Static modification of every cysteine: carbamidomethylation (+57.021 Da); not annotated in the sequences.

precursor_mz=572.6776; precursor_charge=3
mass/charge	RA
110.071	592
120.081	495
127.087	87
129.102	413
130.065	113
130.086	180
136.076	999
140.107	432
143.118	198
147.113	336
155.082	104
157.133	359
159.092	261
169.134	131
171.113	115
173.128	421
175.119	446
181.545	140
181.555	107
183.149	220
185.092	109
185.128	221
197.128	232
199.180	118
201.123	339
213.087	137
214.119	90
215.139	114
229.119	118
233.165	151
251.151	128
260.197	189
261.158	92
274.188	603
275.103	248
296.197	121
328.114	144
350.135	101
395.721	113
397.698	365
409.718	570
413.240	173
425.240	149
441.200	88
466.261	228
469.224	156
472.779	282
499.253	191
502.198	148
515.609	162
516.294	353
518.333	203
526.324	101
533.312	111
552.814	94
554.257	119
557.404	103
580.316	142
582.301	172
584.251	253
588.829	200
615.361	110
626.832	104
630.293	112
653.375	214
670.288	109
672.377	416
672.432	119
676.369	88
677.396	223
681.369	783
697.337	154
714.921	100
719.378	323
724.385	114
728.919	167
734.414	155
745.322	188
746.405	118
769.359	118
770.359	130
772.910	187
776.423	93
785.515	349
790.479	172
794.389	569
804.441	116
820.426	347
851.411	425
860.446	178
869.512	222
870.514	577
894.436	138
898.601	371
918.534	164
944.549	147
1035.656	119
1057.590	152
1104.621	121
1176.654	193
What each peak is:
y1 +K	147.113
y2 +L	260.197
y4 +K(prop)I	557.404
y5 +D	672.432
y6 +L	785.515
y7 +L	898.601
y8 +H	1035.656
y8^2	518.333
b5	582.301
b6 +V	681.369
b7^2 +H	409.718
b8^2 +L	466.261
b10^2 +LD	580.316
b11^2 +K(prop)	672.377
b12^2 +I	728.919
y1-18	129.102
y1-17	130.086
a6	653.375
internal LDK(prop)	413.240
internal LLDK(prop)	526.324
immonium H	110.071
Leading candidate: RQPEAVHLLDK(prop)ILK
Assignment confidence: 90%
Next best: none in contention
Molecular formula: C78H134N22O21; Calculated mass: 1715.0094 Da; Cleavages seen: 9 of 13; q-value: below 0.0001; Protein: Nuclear pore complex protein Nup205 (NUP205, Q92621); Location: 31-44; Neutral mass: 1715.011 Da

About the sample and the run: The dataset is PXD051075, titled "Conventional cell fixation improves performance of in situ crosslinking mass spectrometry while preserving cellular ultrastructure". Organisms in this study: Escherichia coli and Homo sapiens. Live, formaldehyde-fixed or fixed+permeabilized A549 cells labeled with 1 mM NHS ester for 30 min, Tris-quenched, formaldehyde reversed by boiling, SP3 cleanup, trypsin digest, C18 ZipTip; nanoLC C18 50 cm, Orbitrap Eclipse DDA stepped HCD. Experimental condition: strain: A549; material: cells; treatment: no fixation; dose: 1 mM labeling reagent; time: 30 min labeling; medium: Ham's F-12K with 10% FBS. Cleaved with trypsin. Instrument: Orbitrap Eclipse, HCD.